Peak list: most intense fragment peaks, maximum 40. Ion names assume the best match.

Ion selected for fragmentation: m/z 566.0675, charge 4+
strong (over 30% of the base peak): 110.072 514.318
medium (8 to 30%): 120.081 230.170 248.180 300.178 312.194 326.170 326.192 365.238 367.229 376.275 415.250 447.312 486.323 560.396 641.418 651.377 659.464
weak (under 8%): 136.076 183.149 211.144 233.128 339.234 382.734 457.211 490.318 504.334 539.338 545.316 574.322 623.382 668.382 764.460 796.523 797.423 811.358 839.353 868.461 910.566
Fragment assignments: y1 at 376.28, y2 at 447.31, y3 at 560.40, y4 at 659.46, y5 at 796.52, y6 at 910.57, b2 at 415.25, b3 at 514.32, b4 at 651.38, b4^2+ at 326.19, b5 at 764.46, b5^2+ at 382.73, b8^2+ at 545.32, a3 at 486.32, a4 at 623.38, internal IP-28 at 183.15, internal IP at 211.14, internal PID at 326.17, internal PIDM at 457.21, Imm-H at 110.07, cleaved tag at 230.17
Matches:
  [TMT6plex]-ANVHIPIDMMNHVLAK[TMT6plex] [almost certain, 99%]
PTMs: a TMT 6/10/11-plex tag on the N-terminus and a TMT 6/10/11-plex tag on K16 | Formula: C95[13C]8H171N25[15N]2O25S2 | Calculated monoisotopic mass: 2260.2590 Da | Precursor error: -8.0 ppm | Source protein: Nebulin (NEB, F6U1P4) | Residues: 5753-5768 | Observed mass: 2260.241 Da | Residues the ladder does not order: A1-N2, P6-D8

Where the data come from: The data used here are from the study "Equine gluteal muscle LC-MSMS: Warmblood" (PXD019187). Sample source (organism): Equus caballus. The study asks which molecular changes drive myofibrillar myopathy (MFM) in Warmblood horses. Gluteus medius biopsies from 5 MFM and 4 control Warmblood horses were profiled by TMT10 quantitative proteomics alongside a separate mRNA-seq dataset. The protease here was trypsin. Analysis was carried out on Q Exactive HF.